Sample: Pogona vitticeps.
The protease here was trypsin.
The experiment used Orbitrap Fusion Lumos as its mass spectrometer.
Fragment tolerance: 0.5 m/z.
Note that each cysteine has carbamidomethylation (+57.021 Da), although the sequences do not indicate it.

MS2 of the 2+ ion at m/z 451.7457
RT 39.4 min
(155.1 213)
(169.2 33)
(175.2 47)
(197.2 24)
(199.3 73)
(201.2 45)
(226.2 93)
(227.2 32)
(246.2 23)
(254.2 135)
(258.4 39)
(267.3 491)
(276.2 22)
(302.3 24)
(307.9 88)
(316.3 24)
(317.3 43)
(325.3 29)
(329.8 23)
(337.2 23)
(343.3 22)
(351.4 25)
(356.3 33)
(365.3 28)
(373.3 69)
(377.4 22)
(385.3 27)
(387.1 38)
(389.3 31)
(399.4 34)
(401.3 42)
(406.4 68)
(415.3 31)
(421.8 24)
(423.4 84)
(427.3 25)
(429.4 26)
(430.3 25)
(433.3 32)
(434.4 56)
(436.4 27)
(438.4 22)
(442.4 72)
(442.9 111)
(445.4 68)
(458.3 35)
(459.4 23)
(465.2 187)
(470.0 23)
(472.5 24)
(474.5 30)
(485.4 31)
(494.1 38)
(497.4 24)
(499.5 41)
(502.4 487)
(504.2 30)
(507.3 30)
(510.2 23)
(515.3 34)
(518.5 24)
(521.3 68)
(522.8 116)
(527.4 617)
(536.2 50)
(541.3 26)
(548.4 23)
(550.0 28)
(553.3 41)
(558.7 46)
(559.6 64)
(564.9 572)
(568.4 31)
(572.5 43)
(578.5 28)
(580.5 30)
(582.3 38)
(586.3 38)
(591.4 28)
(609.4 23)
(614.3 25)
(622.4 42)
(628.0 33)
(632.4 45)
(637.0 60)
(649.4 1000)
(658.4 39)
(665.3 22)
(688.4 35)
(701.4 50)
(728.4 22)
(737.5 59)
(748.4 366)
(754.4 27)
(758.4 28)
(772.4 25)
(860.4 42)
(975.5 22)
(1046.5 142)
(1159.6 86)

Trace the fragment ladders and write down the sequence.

The neutral mass is 901.477 Da for the 2+ precursor at m/z 451.7457.

Series: y; read from: C-terminus; start: water plus a proton (19.018):
y1 175.2: +156.2 = R
y2 246.2: +71.0 = A
y3 317.3: +71.1 = A
y4 445.4: +128.1 = K/Q
y5 502.4: +57.0 = G
y6 649.4: +147.0 = F
y7 748.4: +99.0 = V
From the final y ion to the full peptide (MH+): 154.1 = a gap, perhaps G + P

b ions in order from the N-terminus, measured from a proton (1.007):
b2 155.1: +154.1 = a gap, perhaps G + P
b3 254.2: +99.1 = V
b4 401.3: +147.1 = F
b5 458.3: +57.0 = G
b6 586.3: +128.0 = K/Q
b8 728.4: +142.1 = a gap consistent with A + A
Subtracting water and the last b ion from MH+: 156.1 = R

Reading, N- to C-terminus: [154.1]VFG(K/Q)AAR (unresolved stretches are given as masses).

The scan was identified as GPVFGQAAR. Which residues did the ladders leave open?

- GP: calculated 154.074, observed 154.1
The whole peptide comes to 901.477 Da, against 901.477 measured.

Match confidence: 99%
Fragment assignments:
- y1, 175.2
- y2, 246.2
- y3, 317.3
- y4, 445.4
- y5, 502.4
- y6, 649.4
- y7, 748.4
- y8^2+, 423.4
- b2, 155.1
- b3, 254.2
- b4, 401.3
- b5, 458.3
- b6, 586.3
- b8, 728.4
- y6-NH3, 632.4
- b6-H2O, 568.4
- a3, 226.2
- precursor-H2O^2+, 442.9